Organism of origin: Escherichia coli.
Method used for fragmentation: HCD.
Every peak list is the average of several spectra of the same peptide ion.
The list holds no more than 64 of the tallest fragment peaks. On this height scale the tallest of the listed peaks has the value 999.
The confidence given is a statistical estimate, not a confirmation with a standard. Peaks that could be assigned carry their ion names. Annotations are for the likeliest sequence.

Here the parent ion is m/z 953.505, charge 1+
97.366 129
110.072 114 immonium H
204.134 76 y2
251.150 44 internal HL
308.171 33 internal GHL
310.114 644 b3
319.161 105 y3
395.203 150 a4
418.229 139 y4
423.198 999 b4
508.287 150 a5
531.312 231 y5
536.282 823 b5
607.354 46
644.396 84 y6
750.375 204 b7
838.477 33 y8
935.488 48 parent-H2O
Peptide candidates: {"DGHLIVN[Deamidated]GK": "very strong, 99%"}
Modified residues: deamidation on N7
Formula: C41H68N12O14
Explained intensity: 96%
Cleavages seen: 6 of 8
Organism: Escherichia coli
Residues the ladder does not order: G2-H3, G8-K9